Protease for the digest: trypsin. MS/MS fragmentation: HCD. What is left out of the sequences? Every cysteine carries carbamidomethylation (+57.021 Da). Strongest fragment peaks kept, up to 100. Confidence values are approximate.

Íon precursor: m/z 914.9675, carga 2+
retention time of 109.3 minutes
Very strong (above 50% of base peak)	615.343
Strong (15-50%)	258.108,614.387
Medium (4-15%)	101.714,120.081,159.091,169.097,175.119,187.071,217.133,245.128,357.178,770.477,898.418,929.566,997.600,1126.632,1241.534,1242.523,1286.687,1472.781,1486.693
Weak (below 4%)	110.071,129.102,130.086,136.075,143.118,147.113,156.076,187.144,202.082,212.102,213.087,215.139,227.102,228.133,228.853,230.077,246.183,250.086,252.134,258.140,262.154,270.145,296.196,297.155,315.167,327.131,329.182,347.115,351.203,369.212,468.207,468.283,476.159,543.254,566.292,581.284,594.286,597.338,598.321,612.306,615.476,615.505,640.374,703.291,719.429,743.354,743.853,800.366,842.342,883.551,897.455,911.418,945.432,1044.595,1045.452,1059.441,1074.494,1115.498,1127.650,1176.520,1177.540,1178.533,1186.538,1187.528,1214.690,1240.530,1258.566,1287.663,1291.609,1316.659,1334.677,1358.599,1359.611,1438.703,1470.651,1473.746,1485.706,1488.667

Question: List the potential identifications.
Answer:
  DAAVWCENLGVPATVVK, 99%

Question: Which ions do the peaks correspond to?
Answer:
ion	m/z
y6	614.39
b3	258.11
y8	770.48
b4	357.18
b2	187.07
y12	1286.69
y13	1472.78
y10	997.60
y11	1126.63
immonium W	159.09
a4	329.18
VPAT internal	369.21
PATVV internal	468.28
y1	147.11
y2	246.18
y1-NH3	130.09
b6	703.29
b5	543.25
y9	883.55
PAT internal	270.15
y1-H2O	129.10
b9	1059.44
PAT-H2O internal	252.13
WCE internal	476.16

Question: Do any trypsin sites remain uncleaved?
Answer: None were missed.